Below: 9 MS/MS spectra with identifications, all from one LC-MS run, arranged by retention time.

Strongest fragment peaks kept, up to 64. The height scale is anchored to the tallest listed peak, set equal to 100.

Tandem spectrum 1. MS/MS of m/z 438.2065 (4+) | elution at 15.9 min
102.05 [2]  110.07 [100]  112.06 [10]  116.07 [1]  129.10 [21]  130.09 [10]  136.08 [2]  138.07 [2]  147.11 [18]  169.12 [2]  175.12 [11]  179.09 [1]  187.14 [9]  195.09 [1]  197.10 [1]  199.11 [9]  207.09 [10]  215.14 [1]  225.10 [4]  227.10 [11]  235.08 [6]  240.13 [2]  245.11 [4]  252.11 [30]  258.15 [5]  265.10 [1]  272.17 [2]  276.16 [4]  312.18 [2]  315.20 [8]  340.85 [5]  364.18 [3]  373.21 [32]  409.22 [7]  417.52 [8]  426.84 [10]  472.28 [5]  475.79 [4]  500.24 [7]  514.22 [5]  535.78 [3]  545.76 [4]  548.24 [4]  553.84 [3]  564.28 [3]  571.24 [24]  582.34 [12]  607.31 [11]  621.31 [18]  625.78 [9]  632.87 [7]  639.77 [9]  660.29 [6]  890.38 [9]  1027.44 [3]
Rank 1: HNPSSHHGATDHVPEK
How sure: fairly high
Close rivals: -
Calculated mass: 1748.7979 Da; Mass error: -0.6 ppm; Observed mass: 1748.797 Da
Fragment assignments:
102.05 [2][?]  110.07 [100][immonium H]  112.06 [10][?]  116.07 [1][?]  129.10 [21][y1-H2O]  130.09 [10][y1-NH3]  136.08 [2][?]  138.07 [2][?]  147.11 [18][?]  169.12 [2][?]  175.12 [11][?]  179.09 [1][?]  187.14 [9][?]  195.09 [1][internal HG]  197.10 [1][internal SH-CO]  199.11 [9][internal PE-CO]  207.09 [10][internal SH-H2O]  215.14 [1][?]  225.10 [4][internal SH]  227.10 [11][internal PE]  235.08 [6][b2-NH3]  240.13 [2][?]  245.11 [4][?]  252.11 [30][b2]  258.15 [5][y2-H2O]  265.10 [1][?]  272.17 [2][?]  276.16 [4][y2]  312.18 [2][?]  315.20 [8][?]  340.85 [5][?]  364.18 [3][y10+++]  373.21 [32][y3]  409.22 [7][?]  417.52 [8][?]  426.84 [10][?]  472.28 [5][y4]  475.79 [4][?]  500.24 [7][y14+++]  514.22 [5][?]  535.78 [3][?]  545.76 [4][y10++]  548.24 [4][?]  553.84 [3][?]  564.28 [3][?]  571.24 [24][b11++]  582.34 [12][?]  607.31 [11][?]  621.31 [18][?]  625.78 [9][?]  632.87 [7][?]  639.77 [9][b12++]  660.29 [6][b6]  890.38 [9][?]  1027.44 [3][?]

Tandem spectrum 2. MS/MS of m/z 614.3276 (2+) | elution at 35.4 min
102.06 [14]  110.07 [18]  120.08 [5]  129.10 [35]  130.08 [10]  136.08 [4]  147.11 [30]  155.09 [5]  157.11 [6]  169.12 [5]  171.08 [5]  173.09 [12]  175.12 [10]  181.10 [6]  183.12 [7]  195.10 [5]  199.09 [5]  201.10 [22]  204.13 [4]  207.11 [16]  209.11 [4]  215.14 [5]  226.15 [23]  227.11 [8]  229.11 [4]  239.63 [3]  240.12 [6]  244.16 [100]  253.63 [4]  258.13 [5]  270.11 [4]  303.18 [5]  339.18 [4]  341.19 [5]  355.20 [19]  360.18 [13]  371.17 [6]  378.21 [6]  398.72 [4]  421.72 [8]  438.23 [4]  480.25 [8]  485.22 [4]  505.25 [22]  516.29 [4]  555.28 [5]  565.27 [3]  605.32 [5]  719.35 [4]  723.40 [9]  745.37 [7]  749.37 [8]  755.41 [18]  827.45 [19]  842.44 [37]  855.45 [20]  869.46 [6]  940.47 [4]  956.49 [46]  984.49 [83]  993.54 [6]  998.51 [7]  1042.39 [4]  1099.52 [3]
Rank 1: SFNRPPGVEPK
How sure: high
Close rivals: -
Calculated mass: 1226.6408 Da; Mass error: -0.1 ppm; Observed mass: 1226.641 Da
Fragment assignments:
102.06 [14][immonium E]  110.07 [18][?]  120.08 [5][immonium F]  129.10 [35][y1-H2O]  130.08 [10][y1-NH3]  136.08 [4][?]  147.11 [30][y1]  155.09 [5][?]  157.11 [6][?]  169.12 [5][?]  171.08 [5][?]  173.09 [12][?]  175.12 [10][?]  181.10 [6][?]  183.12 [7][?]  195.10 [5][?]  199.09 [5][?]  201.10 [22][?]  204.13 [4][?]  207.11 [16][a2]  209.11 [4][?]  215.14 [5][?]  226.15 [23][?]  227.11 [8][?]  229.11 [4][?]  239.63 [3][?]  240.12 [6][?]  244.16 [100][y2]  253.63 [4][?]  258.13 [5][?]  270.11 [4][?]  303.18 [5][?]  339.18 [4][?]  341.19 [5][?]  355.20 [19][y3-H2O]  360.18 [13][?]  371.17 [6][?]  378.21 [6][?]  398.72 [4][?]  421.72 [8][?]  438.23 [4][?]  480.25 [8][internal PPGVE]  485.22 [4][?]  505.25 [22][b4]  516.29 [4][?]  555.28 [5][?]  565.27 [3][?]  605.32 [5][parent-H2O++]  719.35 [4][?]  723.40 [9][y7]  745.37 [7][?]  749.37 [8][?]  755.41 [18][?]  827.45 [19][a8]  842.44 [37][?]  855.45 [20][b8]  869.46 [6][?]  940.47 [4][?]  956.49 [46][a9]  984.49 [83][b9]  993.54 [6][y9]  998.51 [7][?]  1042.39 [4][?]  1099.52 [3][?]

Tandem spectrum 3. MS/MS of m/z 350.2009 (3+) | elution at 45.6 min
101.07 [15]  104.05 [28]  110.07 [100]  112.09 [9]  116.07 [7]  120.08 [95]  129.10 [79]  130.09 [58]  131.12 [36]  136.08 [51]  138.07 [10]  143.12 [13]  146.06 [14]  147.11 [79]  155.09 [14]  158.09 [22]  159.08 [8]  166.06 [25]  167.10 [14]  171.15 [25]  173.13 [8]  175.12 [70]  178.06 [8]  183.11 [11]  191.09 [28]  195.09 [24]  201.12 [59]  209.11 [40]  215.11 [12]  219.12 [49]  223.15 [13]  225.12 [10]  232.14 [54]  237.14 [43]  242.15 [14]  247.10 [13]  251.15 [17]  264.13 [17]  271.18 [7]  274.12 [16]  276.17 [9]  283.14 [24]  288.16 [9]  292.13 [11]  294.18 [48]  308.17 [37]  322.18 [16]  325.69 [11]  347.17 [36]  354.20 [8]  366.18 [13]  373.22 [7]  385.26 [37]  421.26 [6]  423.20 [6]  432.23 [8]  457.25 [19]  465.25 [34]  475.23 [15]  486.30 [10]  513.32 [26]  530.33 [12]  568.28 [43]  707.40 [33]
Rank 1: IDIGHQPLR
How sure: high
Close rivals: -
Calculated mass: 1047.5825 Da; Mass error: -1.6 ppm; Observed mass: 1047.581 Da
Fragment assignments:
101.07 [15][immonium Q]  104.05 [28][?]  110.07 [100][immonium H]  112.09 [9][immonium R-NH3]  116.07 [7][?]  120.08 [95][?]  129.10 [79][?]  130.09 [58][?]  131.12 [36][?]  136.08 [51][?]  138.07 [10][?]  143.12 [13][?]  146.06 [14][?]  147.11 [79][?]  155.09 [14][?]  158.09 [22][y1-NH3]  159.08 [8][?]  166.06 [25][?]  167.10 [14][?]  171.15 [25][?]  173.13 [8][?]  175.12 [70][y1]  178.06 [8][?]  183.11 [11][?]  191.09 [28][?]  195.09 [24][?]  201.12 [59][a2]  209.11 [40][?]  215.11 [12][?]  219.12 [49][?]  223.15 [13][?]  225.12 [10][?]  232.14 [54][?]  237.14 [43][?]  242.15 [14][?]  247.10 [13][?]  251.15 [17][?]  264.13 [17][?]  271.18 [7][y2-NH3]  274.12 [16][?]  276.17 [9][?]  283.14 [24][?]  288.16 [9][?]  292.13 [11][?]  294.18 [48][?]  308.17 [37][internal IGH]  322.18 [16][?]  325.69 [11][y5++]  347.17 [36][?]  354.20 [8][y6++]  366.18 [13][?]  373.22 [7][?]  385.26 [37][y3]  421.26 [6][?]  423.20 [6][internal DIGH]  432.23 [8][?]  457.25 [19][?]  465.25 [34][?]  475.23 [15][?]  486.30 [10][?]  513.32 [26][y4]  530.33 [12][?]  568.28 [43][?]  707.40 [33][y6]

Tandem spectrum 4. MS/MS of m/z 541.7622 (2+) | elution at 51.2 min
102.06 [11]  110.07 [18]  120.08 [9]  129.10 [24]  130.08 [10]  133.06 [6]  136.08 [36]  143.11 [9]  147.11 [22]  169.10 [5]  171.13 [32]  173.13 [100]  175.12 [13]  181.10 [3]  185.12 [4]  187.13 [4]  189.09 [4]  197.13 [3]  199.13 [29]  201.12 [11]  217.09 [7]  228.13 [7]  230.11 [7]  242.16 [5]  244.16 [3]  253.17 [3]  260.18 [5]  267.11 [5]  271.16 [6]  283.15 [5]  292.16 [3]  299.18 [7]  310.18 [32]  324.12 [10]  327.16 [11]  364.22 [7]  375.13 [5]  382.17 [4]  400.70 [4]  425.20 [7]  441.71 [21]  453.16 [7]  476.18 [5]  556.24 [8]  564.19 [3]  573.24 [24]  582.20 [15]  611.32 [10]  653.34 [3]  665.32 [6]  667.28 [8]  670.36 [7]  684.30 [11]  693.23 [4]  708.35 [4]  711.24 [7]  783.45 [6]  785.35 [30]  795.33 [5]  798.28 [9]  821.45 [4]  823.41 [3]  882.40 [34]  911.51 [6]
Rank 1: SIPTQMDYK
How sure: high
Close rivals: -
Calculated mass: 1081.5114 Da; Mass error: -1.4 ppm; Observed mass: 1081.510 Da
Fragment assignments:
102.06 [11][?]  110.07 [18][?]  120.08 [9][?]  129.10 [24][?]  130.08 [10][?]  133.06 [6][?]  136.08 [36][immonium Y]  143.11 [9][?]  147.11 [22][y1]  169.10 [5][?]  171.13 [32][?]  173.13 [100][a2]  175.12 [13][?]  181.10 [3][?]  185.12 [4][?]  187.13 [4][?]  189.09 [4][?]  197.13 [3][?]  199.13 [29][?]  201.12 [11][b2]  217.09 [7][?]  228.13 [7][?]  230.11 [7][internal TQ]  242.16 [5][?]  244.16 [3][?]  253.17 [3][?]  260.18 [5][?]  267.11 [5][?]  271.16 [6][?]  283.15 [5][?]  292.16 [3][y2-H2O]  299.18 [7][?]  310.18 [32][y2]  324.12 [10][?]  327.16 [11][internal PTQ]  364.22 [7][?]  375.13 [5][internal QMD]  382.17 [4][?]  400.70 [4][?]  425.20 [7][y3]  441.71 [21][y7++]  453.16 [7][?]  476.18 [5][internal TQMD]  556.24 [8][y4]  564.19 [3][?]  573.24 [24][internal PTQMD]  582.20 [15][?]  611.32 [10][?]  653.34 [3][?]  665.32 [6][?]  667.28 [8][y5-NH3]  670.36 [7][?]  684.30 [11][y5]  693.23 [4][?]  708.35 [4][?]  711.24 [7][?]  783.45 [6][?]  785.35 [30][y6]  795.33 [5][?]  798.28 [9][?]  821.45 [4][?]  823.41 [3][?]  882.40 [34][y7]  911.51 [6][?]
Likely interfering peptide: IIHEDGYSEEEC[+45.9877]R [z=3] - 175.12 y1, 324.12 y2, 453.16 y3, 582.20 y4, 711.24 y5, 798.28 y6

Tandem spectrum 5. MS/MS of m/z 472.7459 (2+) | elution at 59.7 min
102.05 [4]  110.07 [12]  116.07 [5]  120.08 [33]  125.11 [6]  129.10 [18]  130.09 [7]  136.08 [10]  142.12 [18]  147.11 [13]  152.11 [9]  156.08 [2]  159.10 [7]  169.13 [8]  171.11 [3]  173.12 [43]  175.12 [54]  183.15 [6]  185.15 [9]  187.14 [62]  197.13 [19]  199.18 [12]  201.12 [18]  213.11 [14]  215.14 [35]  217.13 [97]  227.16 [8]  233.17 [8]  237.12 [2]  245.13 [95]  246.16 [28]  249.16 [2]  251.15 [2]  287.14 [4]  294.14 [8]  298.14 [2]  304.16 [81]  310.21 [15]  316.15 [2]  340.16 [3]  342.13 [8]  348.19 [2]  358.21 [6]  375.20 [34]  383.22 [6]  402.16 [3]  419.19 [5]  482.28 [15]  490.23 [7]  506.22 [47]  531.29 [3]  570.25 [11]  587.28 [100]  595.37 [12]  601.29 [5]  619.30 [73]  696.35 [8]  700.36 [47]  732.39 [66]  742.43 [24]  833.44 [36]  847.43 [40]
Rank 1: PFLPDEAR
How sure: high
Close rivals: -
Calculated mass: 943.4763 Da; Mass error: +1.0 ppm; Observed mass: 943.477 Da
Fragment assignments:
102.05 [4][immonium E]  110.07 [12][?]  116.07 [5][?]  120.08 [33][immonium F]  125.11 [6][?]  129.10 [18][?]  130.09 [7][?]  136.08 [10][?]  142.12 [18][?]  147.11 [13][?]  152.11 [9][?]  156.08 [2][?]  159.10 [7][?]  169.13 [8][?]  171.11 [3][?]  173.12 [43][?]  175.12 [54][y1]  183.15 [6][?]  185.15 [9][?]  187.14 [62][?]  197.13 [19][?]  199.18 [12][?]  201.12 [18][?]  213.11 [14][?]  215.14 [35][?]  217.13 [97][a2]  227.16 [8][?]  233.17 [8][?]  237.12 [2][?]  245.13 [95][b2]  246.16 [28][?]  249.16 [2][?]  251.15 [2][?]  287.14 [4][?]  294.14 [8][y5++]  298.14 [2][?]  304.16 [81][?]  310.21 [15][?]  316.15 [2][?]  340.16 [3][?]  342.13 [8][internal PDE]  348.19 [2][?]  358.21 [6][b3]  375.20 [34][y3]  383.22 [6][?]  402.16 [3][?]  419.19 [5][?]  482.28 [15][?]  490.23 [7][y4]  506.22 [47][?]  531.29 [3][?]  570.25 [11][y5-NH3]  587.28 [100][y5]  595.37 [12][?]  601.29 [5][?]  619.30 [73][?]  696.35 [8][?]  700.36 [47][y6]  732.39 [66][?]  742.43 [24][?]  833.44 [36][?]  847.43 [40][y7]
Likely interfering peptide: SIFLVAHR [z=2] - 201.12 b2, 348.19 b3, 383.22 y3, 482.28 y4, 595.37 y5, 742.43 y6

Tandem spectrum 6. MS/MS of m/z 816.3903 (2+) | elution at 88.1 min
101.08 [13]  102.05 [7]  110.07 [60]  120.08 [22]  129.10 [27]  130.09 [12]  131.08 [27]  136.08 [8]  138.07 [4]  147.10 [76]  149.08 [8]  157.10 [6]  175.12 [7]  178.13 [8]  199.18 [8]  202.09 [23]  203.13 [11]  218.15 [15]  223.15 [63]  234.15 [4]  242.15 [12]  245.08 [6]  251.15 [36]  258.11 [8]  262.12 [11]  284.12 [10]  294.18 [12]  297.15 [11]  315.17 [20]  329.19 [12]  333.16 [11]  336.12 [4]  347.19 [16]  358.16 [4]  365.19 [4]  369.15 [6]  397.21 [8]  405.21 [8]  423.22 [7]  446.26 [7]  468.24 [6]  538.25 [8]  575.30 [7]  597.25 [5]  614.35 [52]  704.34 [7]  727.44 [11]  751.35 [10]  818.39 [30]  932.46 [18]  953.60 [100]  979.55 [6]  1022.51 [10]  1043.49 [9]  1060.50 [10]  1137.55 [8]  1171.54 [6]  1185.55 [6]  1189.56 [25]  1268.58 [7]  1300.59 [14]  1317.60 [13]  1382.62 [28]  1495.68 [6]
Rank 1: NSLQEQLDEEVEAK
How sure: high
Close rivals: -
Calculated mass: 1630.7686 Da; Mass error: -1.6 ppm; Observed mass: 1630.766 Da
Fragment assignments:
101.08 [13][?]  102.05 [7][?]  110.07 [60][?]  120.08 [22][?]  129.10 [27][?]  130.09 [12][?]  131.08 [27][?]  136.08 [8][?]  138.07 [4][?]  147.10 [76][?]  149.08 [8][?]  157.10 [6][?]  175.12 [7][?]  178.13 [8][?]  199.18 [8][?]  202.09 [23][b2]  203.13 [11][?]  218.15 [15][y2]  223.15 [63][?]  234.15 [4][?]  242.15 [12][?]  245.08 [6][?]  251.15 [36][?]  258.11 [8][?]  262.12 [11][?]  284.12 [10][?]  294.18 [12][?]  297.15 [11][b3-H2O]  315.17 [20][b3]  329.19 [12][?]  333.16 [11][?]  336.12 [4][?]  347.19 [16][?]  358.16 [4][internal LDE]  365.19 [4][?]  369.15 [6][?]  397.21 [8][?]  405.21 [8][?]  423.22 [7][?]  446.26 [7][y4]  468.24 [6][?]  538.25 [8][?]  575.30 [7][y5]  597.25 [5][?]  614.35 [52][?]  704.34 [7][y6]  727.44 [11][?]  751.35 [10][?]  818.39 [30][?]  932.46 [18][y8]  953.60 [100][?]  979.55 [6][?]  1022.51 [10][?]  1043.49 [9][y9-NH3]  1060.50 [10][?]  1137.55 [8][?]  1171.54 [6][y10-H2O]  1185.55 [6][?]  1189.56 [25][y10]  1268.58 [7][?]  1300.59 [14][y11-NH3]  1317.60 [13][y11]  1382.62 [28][?]  1495.68 [6][?]

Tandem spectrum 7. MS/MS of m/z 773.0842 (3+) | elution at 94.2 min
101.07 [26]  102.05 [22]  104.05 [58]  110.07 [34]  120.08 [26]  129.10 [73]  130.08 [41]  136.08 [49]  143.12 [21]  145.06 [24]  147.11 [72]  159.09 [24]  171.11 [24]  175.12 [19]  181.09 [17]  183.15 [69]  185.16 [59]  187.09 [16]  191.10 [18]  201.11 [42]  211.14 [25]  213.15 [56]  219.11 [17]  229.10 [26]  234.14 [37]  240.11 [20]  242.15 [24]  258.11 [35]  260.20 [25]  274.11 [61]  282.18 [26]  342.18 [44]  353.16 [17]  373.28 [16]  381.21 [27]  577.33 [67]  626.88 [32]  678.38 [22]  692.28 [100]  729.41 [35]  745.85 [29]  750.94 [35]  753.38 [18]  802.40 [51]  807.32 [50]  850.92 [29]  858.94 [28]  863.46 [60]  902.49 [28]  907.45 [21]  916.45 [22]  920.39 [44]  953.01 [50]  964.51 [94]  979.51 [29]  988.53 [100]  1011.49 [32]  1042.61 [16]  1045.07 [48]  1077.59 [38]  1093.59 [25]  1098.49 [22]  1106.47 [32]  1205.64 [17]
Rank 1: MPIATSTDHGHNLQTVQLLIK
How sure: fairly high
Close rivals: -
Calculated mass: 2316.2260 Da; Mass error: +2.1 ppm; Observed mass: 2316.231 Da
Fragment assignments:
101.07 [26][immonium Q]  102.05 [22][?]  104.05 [58][immonium M]  110.07 [34][immonium H]  120.08 [26][?]  129.10 [73][?]  130.08 [41][?]  136.08 [49][?]  143.12 [21][?]  145.06 [24][?]  147.11 [72][?]  159.09 [24][?]  171.11 [24][?]  175.12 [19][?]  181.09 [17][?]  183.15 [69][?]  185.16 [59][?]  187.09 [16][?]  191.10 [18][?]  201.11 [42][a2]  211.14 [25][?]  213.15 [56][?]  219.11 [17][?]  229.10 [26][b2]  234.14 [37][?]  240.11 [20][?]  242.15 [24][?]  258.11 [35][?]  260.20 [25][y2]  274.11 [61][?]  282.18 [26][internal PIA]  342.18 [44][b3]  353.16 [17][?]  373.28 [16][y3]  381.21 [27][?]  577.33 [67][?]  626.88 [32][?]  678.38 [22][?]  692.28 [100][?]  729.41 [35][y20+++]  745.85 [29][?]  750.94 [35][y13++]  753.38 [18][?]  802.40 [51][?]  807.32 [50][?]  850.92 [29][?]  858.94 [28][?]  863.46 [60][?]  902.49 [28][y16++]  907.45 [21][b17-H2O++]  916.45 [22][b17++]  920.39 [44][?]  953.01 [50][y17++]  964.51 [94][?]  979.51 [29][y18-H2O++]  988.53 [100][y18++]  1011.49 [32][?]  1042.61 [16][?]  1045.07 [48][y19++]  1077.59 [38][?]  1093.59 [25][y20++]  1098.49 [22][?]  1106.47 [32][?]  1205.64 [17][?]
Likely interfering peptide: VLEQLTGQTPVFSK [z=2] - 234.14 y2, 678.38 y6, 863.46 y8, 964.51 y9, 1077.59 y10

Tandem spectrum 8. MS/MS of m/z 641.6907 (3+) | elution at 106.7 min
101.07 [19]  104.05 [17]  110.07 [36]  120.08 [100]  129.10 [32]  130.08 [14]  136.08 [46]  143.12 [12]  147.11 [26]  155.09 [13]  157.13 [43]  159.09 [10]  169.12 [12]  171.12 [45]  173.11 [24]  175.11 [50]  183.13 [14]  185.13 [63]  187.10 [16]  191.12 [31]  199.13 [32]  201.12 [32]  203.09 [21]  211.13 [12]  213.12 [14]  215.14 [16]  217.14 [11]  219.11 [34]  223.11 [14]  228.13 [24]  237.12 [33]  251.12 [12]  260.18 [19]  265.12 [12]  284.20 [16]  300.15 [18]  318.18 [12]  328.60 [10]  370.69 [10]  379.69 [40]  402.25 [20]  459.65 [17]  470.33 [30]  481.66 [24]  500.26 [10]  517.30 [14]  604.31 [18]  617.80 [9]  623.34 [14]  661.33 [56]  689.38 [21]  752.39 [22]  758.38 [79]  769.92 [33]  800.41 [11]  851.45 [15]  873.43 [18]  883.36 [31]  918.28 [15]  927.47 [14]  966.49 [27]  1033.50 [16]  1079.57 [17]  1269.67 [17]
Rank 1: LAVTPTAGAEELYHPLLK
How sure: fairly high
Close rivals: -
Calculated mass: 1922.0513 Da; Mass error: -0.5 ppm; Observed mass: 1922.050 Da
Fragment assignments:
101.07 [19][?]  104.05 [17][?]  110.07 [36][immonium H]  120.08 [100][?]  129.10 [32][?]  130.08 [14][?]  136.08 [46][immonium Y]  143.12 [12][?]  147.11 [26][y1]  155.09 [13][?]  157.13 [43][?]  159.09 [10][?]  169.12 [12][?]  171.12 [45][?]  173.11 [24][?]  175.11 [50][?]  183.13 [14][?]  185.13 [63][b2]  187.10 [16][?]  191.12 [31][?]  199.13 [32][?]  201.12 [32][?]  203.09 [21][?]  211.13 [12][?]  213.12 [14][?]  215.14 [16][?]  217.14 [11][?]  219.11 [34][?]  223.11 [14][?]  228.13 [24][?]  237.12 [33][?]  251.12 [12][?]  260.18 [19][?]  265.12 [12][?]  284.20 [16][b3]  300.15 [18][?]  318.18 [12][?]  328.60 [10][?]  370.69 [10][?]  379.69 [40][?]  402.25 [20][?]  459.65 [17][?]  470.33 [30][y4]  481.66 [24][?]  500.26 [10][?]  517.30 [14][?]  604.31 [18][?]  617.80 [9][?]  623.34 [14][?]  661.33 [56][?]  689.38 [21][?]  752.39 [22][?]  758.38 [79][?]  769.92 [33][y14++]  800.41 [11][?]  851.45 [15][?]  873.43 [18][?]  883.36 [31][?]  918.28 [15][?]  927.47 [14][?]  966.49 [27][?]  1033.50 [16][?]  1079.57 [17][?]  1269.67 [17][y11]

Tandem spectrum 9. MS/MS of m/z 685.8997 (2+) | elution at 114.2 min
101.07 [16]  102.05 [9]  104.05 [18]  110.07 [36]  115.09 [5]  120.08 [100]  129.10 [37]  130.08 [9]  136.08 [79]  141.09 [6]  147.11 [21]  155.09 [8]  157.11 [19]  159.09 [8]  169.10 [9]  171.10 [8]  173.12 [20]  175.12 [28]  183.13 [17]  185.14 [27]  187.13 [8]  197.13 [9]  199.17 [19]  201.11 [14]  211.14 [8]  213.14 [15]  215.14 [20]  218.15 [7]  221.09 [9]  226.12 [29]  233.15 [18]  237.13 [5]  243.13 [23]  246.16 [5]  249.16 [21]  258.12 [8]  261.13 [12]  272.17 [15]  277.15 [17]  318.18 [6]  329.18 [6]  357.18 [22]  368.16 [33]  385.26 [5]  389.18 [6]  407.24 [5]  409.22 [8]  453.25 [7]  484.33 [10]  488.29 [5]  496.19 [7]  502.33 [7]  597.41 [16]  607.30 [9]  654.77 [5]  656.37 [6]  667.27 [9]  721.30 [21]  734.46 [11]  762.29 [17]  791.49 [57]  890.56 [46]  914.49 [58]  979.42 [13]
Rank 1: YGFIVGHIVIPR
How sure: high
Close rivals: -
Calculated mass: 1369.7870 Da; Mass error: -1.6 ppm; Observed mass: 1369.785 Da
Fragment assignments:
101.07 [16][?]  102.05 [9][?]  104.05 [18][?]  110.07 [36][immonium H]  115.09 [5][?]  120.08 [100][immonium F]  129.10 [37][?]  130.08 [9][?]  136.08 [79][immonium Y]  141.09 [6][?]  147.11 [21][?]  155.09 [8][?]  157.11 [19][y1-H2O]  159.09 [8][?]  169.10 [9][?]  171.10 [8][?]  173.12 [20][?]  175.12 [28][y1]  183.13 [17][?]  185.14 [27][?]  187.13 [8][?]  197.13 [9][?]  199.17 [19][?]  201.11 [14][?]  211.14 [8][?]  213.14 [15][?]  215.14 [20][?]  218.15 [7][?]  221.09 [9][b2]  226.12 [29][?]  233.15 [18][?]  237.13 [5][?]  243.13 [23][?]  246.16 [5][?]  249.16 [21][?]  258.12 [8][?]  261.13 [12][?]  272.17 [15][y2]  277.15 [17][?]  318.18 [6][internal GFI]  329.18 [6][?]  357.18 [22][?]  368.16 [33][b3]  385.26 [5][y3]  389.18 [6][?]  407.24 [5][internal IVGH]  409.22 [8][?]  453.25 [7][?]  484.33 [10][y4]  488.29 [5][?]  496.19 [7][?]  502.33 [7][y9++]  597.41 [16][y5]  607.30 [9][?]  654.77 [5][?]  656.37 [6][?]  667.27 [9][?]  721.30 [21][?]  734.46 [11][?]  762.29 [17][?]  791.49 [57][y7]  890.56 [46][y8]  914.49 [58][?]  979.42 [13][?]

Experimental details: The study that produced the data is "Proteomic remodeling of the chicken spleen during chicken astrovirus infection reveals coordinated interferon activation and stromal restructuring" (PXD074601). The sample was prepared from Gallus gallus. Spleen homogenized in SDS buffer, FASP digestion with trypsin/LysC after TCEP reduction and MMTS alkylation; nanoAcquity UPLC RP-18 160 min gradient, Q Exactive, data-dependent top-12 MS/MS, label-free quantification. Sample conditions: strain: specific-pathogen-free White Leghorn; material: spleen; time: 4 days post-infection. Proteolysis: trypsin. These spectra were measured on Q Exactive.